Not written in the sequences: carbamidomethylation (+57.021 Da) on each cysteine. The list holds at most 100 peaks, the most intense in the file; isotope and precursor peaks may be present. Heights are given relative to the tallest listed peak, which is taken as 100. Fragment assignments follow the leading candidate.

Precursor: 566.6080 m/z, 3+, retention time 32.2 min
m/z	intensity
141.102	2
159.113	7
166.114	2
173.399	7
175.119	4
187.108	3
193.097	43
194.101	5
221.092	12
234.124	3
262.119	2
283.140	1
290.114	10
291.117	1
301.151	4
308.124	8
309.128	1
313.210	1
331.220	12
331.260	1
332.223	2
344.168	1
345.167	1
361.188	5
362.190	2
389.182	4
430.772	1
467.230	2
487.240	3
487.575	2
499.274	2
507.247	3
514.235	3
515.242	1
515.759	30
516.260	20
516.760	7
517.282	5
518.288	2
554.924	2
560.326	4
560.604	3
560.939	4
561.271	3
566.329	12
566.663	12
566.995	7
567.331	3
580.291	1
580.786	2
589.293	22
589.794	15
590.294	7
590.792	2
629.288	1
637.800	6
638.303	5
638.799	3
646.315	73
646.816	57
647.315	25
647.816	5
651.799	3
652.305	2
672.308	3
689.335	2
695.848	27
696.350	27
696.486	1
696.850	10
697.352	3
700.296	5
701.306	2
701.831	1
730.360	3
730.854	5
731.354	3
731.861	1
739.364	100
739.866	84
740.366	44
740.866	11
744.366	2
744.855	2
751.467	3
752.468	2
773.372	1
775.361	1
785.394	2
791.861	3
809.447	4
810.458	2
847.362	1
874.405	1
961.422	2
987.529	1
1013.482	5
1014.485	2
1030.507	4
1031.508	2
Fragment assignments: 159.113 [int SV-CO], 166.114 [y2++], 175.119 [y1], 187.108 [int SV], 193.097 [a2], 194.101 [a2 iso1], 221.092 [b2], 234.124 [int NF-CO], 262.119 [int NF], 283.140 [int SVN-H2O], 290.114 [b3-H2O], 291.117 [b3-H2O iso1], 301.151 [int SVN], 308.124 [b3], 309.128 [b3 iso1], 313.210 [y2-H2O], 331.220 [y2], 332.223 [y2 iso1], 345.167 [y6++], 361.188 [int VNF], 362.190 [int VNF iso1], 389.182 [b4-H2O], 467.230 [y8++], 499.274 [y4-H2O], 507.247 [y9-NH3++], 514.235 [int PMIGD], 515.242 [int PMIGD iso1], 515.759 [y9++], 516.260 [y9++ iso1], 516.760 [y9++ iso2], 517.282 [y4], 518.288 [y4 iso1], 560.604 [p-H2O+++], 560.939 [p-H2O+++ iso1], 561.271 [p-H2O+++ iso2], 580.291 [y10-H2O++], 589.293 [y10++], 589.794 [y10++ iso1], 590.294 [y10++ iso2], 590.792 [y10++ iso3], 637.800 [y11-NH3++], 638.303 [y11-NH3++ iso1], 638.799 [y11-NH3++ iso2], 646.315 [y11++], 646.816 [y11++ iso1], 647.315 [y11++ iso2], 647.816 [y11++ iso3], 672.308 [y6-NH3], 689.335 [y6], 695.848 [y12++], 696.350 [y12++ iso1], 696.850 [y12++ iso2], 697.352 [y12++ iso3], 730.360 [y13-H2O++], 730.854 [y13-NH3++], 731.354 [y13-NH3++ iso1], 731.861 [y13-NH3++ iso2], 739.364 [y13++], 739.866 [y13++ iso1], 740.366 [y13++ iso2], 740.866 [y13++ iso3], 785.394 [y7-NH3], 1013.482 [y9-NH3], 1014.485 [y9-NH3 iso1], 1030.507 [y9], 1031.508 [y9 iso1]
Leading candidate: GYSVNFPMIGDADRR (prob. 99%)
Mods: none
Chemical formula: C73H112N22O23S
Error: +1.8 ppm
Intensity explained: 89%
Bonds covered: 10 of 14
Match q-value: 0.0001
Taxon: Ferrimicrobium acidiphilum
Precursor neutral mass: 1696.802 Da

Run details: organism=Ferrimicrobium acidiphilum DSM 19497. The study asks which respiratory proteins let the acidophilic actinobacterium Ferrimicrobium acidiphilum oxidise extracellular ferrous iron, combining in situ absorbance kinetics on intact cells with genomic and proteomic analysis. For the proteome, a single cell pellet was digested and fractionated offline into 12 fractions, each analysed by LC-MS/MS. Recorded for this sample: run type: fraction series; strain: DSM 19497; material: cells; fraction: basic reverse phase fraction 11. Proteins were proteolysed with trypsin. Tandem mass spectra were obtained on Orbitrap Fusion by means of HCD fragmentation.